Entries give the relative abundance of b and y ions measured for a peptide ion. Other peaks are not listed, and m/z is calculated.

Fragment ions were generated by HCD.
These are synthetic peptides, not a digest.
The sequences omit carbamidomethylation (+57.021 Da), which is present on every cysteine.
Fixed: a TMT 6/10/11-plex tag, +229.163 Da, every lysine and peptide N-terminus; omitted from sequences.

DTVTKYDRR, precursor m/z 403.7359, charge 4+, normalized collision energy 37
166.114 / 699 y2^2+
175.119 / 999 y1
223.627 / 40 y3^2+
331.220 / 110 y2
345.197 / 400 b1
423.249 / 200 y8^3+
446.245 / 809 b2
479.942 / 100 b8^3+
502.313 / 130 b5^2+
534.312 / 60 y6^2+
545.313 / 230 b3
641.358 / 170 b7^2+
646.361 / 80 b4

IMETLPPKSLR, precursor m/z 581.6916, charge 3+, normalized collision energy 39
175.119 / 734 y1
288.203 / 51 y2
343.254 / 468 b1
375.235 / 76 y3
415.276 / 76 y5^2+
463.803 / 999 y6^2+
474.295 / 215 b2
520.345 / 126 y7^2+
570.869 / 228 y8^2+
603.337 / 531 b3
635.390 / 139 y9^2+
684.920 / 101 b8^2+
700.910 / 480 y10^2+
704.385 / 708 b4
728.436 / 164 b9^2+
732.493 / 51 y4
784.978 / 202 b10^2+
817.469 / 341 b5
829.546 / 152 y5
926.598 / 619 y6
1039.682 / 76 y7
1140.730 / 51 y8
1400.813 / 51 y10

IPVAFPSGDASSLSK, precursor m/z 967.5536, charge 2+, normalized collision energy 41
343.254 / 999 b1
376.276 / 250 y1
440.307 / 120 b2
463.308 / 310 y2
539.375 / 180 b3
576.392 / 110 y3
589.317 / 20 y10^2+
610.413 / 200 b4
663.424 / 120 y4
750.456 / 100 y5
757.481 / 60 b5
821.493 / 160 y6
936.520 / 30 y7
993.541 / 50 y8
1080.573 / 50 y9
1113.614 / 10 b9
1177.626 / 200 y10
1324.695 / 30 y11
1395.732 / 20 y12
1591.853 / 30 y14

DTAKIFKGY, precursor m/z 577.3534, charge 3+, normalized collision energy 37
345.197 / 549 b1
437.774 / 420 b4^2+
446.245 / 180 b2
494.316 / 320 b5^2+
517.282 / 150 b3
567.850 / 280 b6^2+
596.361 / 450 y3
607.389 / 140 y6^2+
642.908 / 300 y7^2+
693.431 / 999 y8^2+
743.429 / 789 y4
856.513 / 460 y5
874.540 / 150 b4
987.624 / 80 b5

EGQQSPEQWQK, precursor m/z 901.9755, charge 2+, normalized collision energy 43
359.213 / 799 b1
376.276 / 999 y1
416.234 / 529 b2
504.334 / 549 y2
544.293 / 899 b3
672.351 / 749 b4
690.414 / 370 y3
759.383 / 509 b5
818.472 / 140 y4
856.436 / 30 b6
947.515 / 30 y5
985.479 / 170 b7
1044.568 / 220 y6
1113.537 / 160 b8
1131.600 / 60 y7
1259.658 / 10 y8
1299.617 / 20 b9

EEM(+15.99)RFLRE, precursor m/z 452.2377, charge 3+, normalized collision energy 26
148.060 / 26 y1
282.661 / 26 y4^2+
304.162 / 38 y2
359.213 / 141 b1
360.711 / 38 y5^2+
396.200 / 77 b4^2+
417.246 / 128 y3
434.229 / 781 y6^2+
469.734 / 38 b5^2+
488.255 / 999 b2
498.750 / 51 y7^2+
526.276 / 64 b6^2+
564.314 / 295 y4
635.291 / 26 b3